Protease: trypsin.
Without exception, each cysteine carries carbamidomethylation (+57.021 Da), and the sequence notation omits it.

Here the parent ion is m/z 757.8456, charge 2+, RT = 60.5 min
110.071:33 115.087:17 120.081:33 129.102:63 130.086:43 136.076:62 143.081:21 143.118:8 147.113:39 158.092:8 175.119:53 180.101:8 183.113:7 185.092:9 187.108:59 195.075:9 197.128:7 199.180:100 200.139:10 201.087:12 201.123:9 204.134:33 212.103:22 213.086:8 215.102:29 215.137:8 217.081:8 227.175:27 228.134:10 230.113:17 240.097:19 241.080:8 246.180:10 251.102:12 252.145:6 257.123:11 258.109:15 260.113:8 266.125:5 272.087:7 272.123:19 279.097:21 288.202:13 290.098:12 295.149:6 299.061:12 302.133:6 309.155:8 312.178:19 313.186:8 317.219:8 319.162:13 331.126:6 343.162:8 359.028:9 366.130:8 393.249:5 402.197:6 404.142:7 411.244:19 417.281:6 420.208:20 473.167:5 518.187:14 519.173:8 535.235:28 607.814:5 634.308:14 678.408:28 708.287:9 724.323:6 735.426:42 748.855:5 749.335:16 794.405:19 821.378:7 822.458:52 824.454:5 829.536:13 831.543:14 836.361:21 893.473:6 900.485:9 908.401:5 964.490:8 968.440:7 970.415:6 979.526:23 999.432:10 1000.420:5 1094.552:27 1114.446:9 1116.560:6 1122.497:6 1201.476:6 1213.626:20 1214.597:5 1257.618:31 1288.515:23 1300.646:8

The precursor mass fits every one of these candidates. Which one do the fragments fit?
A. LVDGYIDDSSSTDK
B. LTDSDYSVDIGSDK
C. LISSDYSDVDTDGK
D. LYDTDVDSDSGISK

Answer: C (LISSDYSDVDTDGK). Matched b and y ions per candidate: 1 for A, 3 for B, 13 for C and 1 for D.

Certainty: firm, 99%
Fragment annotation:
- y1-H2O, 129.102
- y1-NH3, 130.086
- imm(Y), 136.076
- y1, 147.113
- y2-NH3, 187.108
- a2, 199.180
- y2, 204.134
- b2, 227.175
- SSD-H2O internal, 272.087
- SSD internal, 290.098
- y3-NH3, 302.133
- y3, 319.162
- SDY internal, 366.130
- y4-H2O, 402.197
- y4, 420.208
- y5, 535.235
- y6, 634.308
- y7, 749.335
- y8, 836.361
- y9, 999.432
- y10, 1114.446
- y11, 1201.476
- y12, 1288.515